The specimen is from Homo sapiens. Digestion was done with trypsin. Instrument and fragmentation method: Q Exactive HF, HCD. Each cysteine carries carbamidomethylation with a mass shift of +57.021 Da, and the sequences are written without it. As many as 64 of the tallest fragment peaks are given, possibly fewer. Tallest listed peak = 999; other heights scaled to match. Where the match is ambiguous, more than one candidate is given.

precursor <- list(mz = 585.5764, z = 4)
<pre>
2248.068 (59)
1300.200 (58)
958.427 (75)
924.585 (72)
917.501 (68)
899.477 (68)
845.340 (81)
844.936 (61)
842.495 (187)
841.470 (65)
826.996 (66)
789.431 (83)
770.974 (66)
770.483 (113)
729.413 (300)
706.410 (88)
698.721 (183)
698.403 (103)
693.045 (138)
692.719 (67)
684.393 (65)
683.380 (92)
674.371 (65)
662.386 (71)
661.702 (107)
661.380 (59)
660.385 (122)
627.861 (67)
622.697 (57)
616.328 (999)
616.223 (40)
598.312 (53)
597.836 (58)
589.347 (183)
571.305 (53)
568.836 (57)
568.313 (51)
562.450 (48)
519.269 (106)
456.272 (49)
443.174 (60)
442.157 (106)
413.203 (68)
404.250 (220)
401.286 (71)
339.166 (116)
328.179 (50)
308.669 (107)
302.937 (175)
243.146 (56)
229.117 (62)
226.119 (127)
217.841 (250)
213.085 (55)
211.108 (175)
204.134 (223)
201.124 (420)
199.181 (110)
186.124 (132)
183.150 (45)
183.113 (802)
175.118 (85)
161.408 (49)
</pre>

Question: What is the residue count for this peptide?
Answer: It contains 21 residues.

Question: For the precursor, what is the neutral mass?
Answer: 2338.276 Da; that is (m/z − 1.00728) times 4.

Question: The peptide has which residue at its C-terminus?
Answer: Lysine, written K.

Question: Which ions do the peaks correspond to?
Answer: y_2 (204.13) | y_4 (404.25) | y_6 (616.33) | y_6 2+ (308.67) | y_7 (729.41) | y_8 (842.50) | y_13 2+ (706.41) | y_15 2+ (827.00) | y_18 3+ (661.70) | b_2 (229.12) | y_2-H2O (186.12) | y_6-H2O (598.31) | b_2-H2O (211.11) | b_3-H2O (339.17) | a_2 (201.12) | int(PD) (213.09) | int(NK) (243.15) | int(IPDS) (413.20)

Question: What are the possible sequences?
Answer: EVQTNDLKEVVNKLIPDSIGK - 0.99

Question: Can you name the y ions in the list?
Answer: y2, y4, y6, y7, y8, y13, y15 and y18.

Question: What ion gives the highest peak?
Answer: mz=616.328; ion=y_6; description=the last 6 residues (PDSIGK), charge 1+